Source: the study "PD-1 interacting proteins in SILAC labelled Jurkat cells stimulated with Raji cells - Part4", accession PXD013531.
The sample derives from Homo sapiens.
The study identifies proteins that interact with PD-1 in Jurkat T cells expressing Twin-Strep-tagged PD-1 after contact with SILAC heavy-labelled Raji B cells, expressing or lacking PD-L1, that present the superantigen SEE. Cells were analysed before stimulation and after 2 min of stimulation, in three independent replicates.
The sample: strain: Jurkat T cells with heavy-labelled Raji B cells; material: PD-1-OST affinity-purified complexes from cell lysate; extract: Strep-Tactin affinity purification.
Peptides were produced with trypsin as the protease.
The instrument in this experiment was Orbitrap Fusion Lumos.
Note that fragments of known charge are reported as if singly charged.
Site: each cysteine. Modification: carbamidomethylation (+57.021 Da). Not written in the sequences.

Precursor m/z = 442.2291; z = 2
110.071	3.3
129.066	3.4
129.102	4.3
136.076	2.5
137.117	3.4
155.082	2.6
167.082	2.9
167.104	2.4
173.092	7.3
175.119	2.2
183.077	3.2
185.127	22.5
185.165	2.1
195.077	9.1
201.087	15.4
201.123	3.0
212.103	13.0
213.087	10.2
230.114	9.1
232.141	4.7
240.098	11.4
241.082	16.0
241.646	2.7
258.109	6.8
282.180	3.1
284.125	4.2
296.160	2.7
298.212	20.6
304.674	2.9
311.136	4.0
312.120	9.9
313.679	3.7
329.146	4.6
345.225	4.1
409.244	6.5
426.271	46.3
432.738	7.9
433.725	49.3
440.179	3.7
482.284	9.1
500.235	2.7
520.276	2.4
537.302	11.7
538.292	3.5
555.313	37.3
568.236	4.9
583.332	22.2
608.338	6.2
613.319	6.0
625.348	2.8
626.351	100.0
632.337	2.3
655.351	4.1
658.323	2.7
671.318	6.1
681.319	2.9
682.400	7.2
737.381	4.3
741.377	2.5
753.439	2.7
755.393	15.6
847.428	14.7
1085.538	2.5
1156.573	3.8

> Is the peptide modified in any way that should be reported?
Yes, the peptide carries a heavy SILAC label on R7.

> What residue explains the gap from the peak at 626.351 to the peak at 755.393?
A difference of 129.042 is observed; it matches glutamate (E), residue mass 129.043.

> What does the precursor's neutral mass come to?
It comes to 882.444 Da, via (m/z − 1.00728) × 2.

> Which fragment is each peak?
y1 +R[Label:13C(6)15N(4)] (185.127) | y2 +L (298.212) | y3 +Q (426.271) | y4 +E (555.313) | y5 +A (626.351) | y5 2+ (313.679) | y6 +E (755.393) | b2 +QE (258.109) | b3 +A (329.146) | y3-NH3 (409.244) | y4-H2O (537.302) | y4-NH3 (538.292) | y5-H2O (608.338) | y5-H2O 2+ (304.674) | y6-H2O (737.381) | b2-H2O (240.098) | b2-NH3 (241.082) | b3-H2O (311.136) | b3-NH3 (312.120) | b4-H2O (440.179) | b5-H2O (568.236) | b6-H2O (681.319) | a2 (230.114) | internal EA-CO (173.092) | internal EA-H2O (183.077) | internal EA (201.087)

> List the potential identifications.
QEAEQLR[Label:13C(6)15N(4)]
Estimated confidence: 99%
Competing matches: none in contention